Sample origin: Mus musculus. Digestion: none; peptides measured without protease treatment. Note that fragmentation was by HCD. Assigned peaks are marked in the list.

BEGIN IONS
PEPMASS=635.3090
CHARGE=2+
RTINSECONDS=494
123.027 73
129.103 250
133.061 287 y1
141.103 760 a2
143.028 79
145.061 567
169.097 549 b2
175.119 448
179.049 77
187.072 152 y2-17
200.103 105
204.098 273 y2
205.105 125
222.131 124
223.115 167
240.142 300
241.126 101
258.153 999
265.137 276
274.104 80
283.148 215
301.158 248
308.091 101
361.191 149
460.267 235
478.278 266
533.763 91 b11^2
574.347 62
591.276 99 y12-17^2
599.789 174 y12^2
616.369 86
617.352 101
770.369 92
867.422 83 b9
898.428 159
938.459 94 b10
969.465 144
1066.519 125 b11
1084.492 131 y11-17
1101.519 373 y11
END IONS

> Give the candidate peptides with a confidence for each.
APPGSKEAEAQAN
Probability: 0.99